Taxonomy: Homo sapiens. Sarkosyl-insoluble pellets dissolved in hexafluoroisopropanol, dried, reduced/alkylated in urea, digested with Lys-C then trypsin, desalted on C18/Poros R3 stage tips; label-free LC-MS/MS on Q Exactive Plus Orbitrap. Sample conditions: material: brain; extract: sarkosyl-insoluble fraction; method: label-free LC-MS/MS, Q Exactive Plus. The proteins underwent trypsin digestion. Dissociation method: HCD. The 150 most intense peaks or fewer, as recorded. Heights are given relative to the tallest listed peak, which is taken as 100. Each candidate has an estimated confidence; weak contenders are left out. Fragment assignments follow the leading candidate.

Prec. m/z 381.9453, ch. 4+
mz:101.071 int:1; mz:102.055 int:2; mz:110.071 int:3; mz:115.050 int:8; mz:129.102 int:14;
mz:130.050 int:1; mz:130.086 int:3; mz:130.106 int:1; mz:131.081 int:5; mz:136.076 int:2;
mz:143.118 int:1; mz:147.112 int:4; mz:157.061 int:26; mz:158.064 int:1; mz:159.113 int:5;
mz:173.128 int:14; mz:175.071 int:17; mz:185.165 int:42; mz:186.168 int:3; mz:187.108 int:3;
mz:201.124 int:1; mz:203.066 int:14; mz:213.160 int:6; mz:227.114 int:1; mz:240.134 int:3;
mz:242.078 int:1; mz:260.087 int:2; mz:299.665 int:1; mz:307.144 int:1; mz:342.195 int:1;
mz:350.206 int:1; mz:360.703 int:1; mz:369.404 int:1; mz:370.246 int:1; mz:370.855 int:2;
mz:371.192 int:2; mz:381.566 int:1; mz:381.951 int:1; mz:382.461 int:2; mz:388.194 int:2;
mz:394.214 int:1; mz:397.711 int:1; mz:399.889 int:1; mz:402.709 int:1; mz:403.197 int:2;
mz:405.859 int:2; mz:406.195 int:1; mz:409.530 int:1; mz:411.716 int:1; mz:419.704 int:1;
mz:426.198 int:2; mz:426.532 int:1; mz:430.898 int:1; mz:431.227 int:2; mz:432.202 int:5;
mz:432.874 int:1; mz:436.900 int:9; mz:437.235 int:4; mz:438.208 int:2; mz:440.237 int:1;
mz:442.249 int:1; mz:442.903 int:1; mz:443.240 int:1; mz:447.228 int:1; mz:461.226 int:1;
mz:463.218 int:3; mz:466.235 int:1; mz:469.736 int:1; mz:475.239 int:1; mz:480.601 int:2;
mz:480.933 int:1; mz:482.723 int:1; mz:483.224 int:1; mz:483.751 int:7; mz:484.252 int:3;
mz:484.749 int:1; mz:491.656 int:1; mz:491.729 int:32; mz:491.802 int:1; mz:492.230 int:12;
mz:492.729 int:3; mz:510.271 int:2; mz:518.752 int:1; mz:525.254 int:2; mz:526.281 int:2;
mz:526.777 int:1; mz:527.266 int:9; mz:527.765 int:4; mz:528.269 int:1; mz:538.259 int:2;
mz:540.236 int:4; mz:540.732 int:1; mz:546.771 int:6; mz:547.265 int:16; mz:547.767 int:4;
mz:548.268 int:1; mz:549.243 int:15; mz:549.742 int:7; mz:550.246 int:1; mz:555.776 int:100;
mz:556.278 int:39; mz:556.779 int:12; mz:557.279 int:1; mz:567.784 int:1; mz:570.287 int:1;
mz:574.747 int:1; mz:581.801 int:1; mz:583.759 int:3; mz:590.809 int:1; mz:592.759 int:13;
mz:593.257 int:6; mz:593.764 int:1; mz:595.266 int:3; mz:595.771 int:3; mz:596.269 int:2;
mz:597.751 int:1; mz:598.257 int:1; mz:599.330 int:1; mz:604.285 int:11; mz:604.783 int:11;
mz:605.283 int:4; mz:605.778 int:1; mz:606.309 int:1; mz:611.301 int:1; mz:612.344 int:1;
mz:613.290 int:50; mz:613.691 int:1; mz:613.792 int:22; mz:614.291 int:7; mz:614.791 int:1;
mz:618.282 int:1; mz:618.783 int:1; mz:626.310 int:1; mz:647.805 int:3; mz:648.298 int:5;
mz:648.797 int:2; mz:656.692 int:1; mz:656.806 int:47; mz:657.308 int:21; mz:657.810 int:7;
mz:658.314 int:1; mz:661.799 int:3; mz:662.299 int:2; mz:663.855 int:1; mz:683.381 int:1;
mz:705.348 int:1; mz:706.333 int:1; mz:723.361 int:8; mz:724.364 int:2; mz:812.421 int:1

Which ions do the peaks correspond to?
147.112 is y1 | 307.144 is y2 | 626.310 is y4 | 723.361 is y5 | 440.237 is y6(2+) | 483.751 is y7(2+) | 527.266 is y8(2+) | 555.776 is y9(2+) | 370.855 is y9(3+) | 613.290 is y10(2+) | 656.806 is y11(2+) | 438.208 is y11(3+) | 706.333 is y12(2+) | 213.160 is b2 | 129.102 is y1-18 | 130.086 is y1-17 | 475.239 is y7-17(2+) | 518.752 is y8-17(2+) | 546.771 is y9-18(2+) | 547.265 is y9-17(2+) | 604.285 is y10-18(2+) | 604.783 is y10-17(2+) | 647.805 is y11-18(2+) | 648.298 is y11-17(2+) | 185.165 is a2 | 157.061 is int(SS-18) | 159.113 is int(VS-28) | 175.071 is int(SS) | 187.108 is int(VS) | 203.066 is int(SD) | 242.078 is int(SDG-18) | 260.087 is int(SDG) | 388.194 is int(GSSR) | 136.076 is imm. Y | 130.106 is y1-18 iso1 | 158.064 is int(SS-18) iso1 | 186.168 is a2 iso1 | 371.192 is y9(3+) iso1 | 484.252 is y7(2+) iso1 | 484.749 is y7(2+) iso2 | 527.765 is y8(2+) iso1 | 528.269 is y8(2+) iso2 | 547.767 is y9-17(2+) iso1 | 548.268 is y9-17(2+) iso2 | 556.278 is y9(2+) iso1 | 556.779 is y9(2+) iso2 | 557.279 is y9(2+) iso3 | 605.283 is y10-17(2+) iso1 | 613.792 is y10(2+) iso1 | 614.291 is y10(2+) iso2 | 614.791 is y10(2+) iso3 | 648.797 is y11-17(2+) iso1 | 657.308 is y11(2+) iso1 | 657.810 is y11(2+) iso2 | 658.314 is y11(2+) iso3 | 724.364 is y5 iso1

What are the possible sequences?
  LVSDGSSRPYRC[Carbamidomethyl]K: 0.99

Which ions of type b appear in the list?
b2.

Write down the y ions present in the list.
y1, y2, y4, y5, y6, y7, y8, y9, y10, y11 and y12.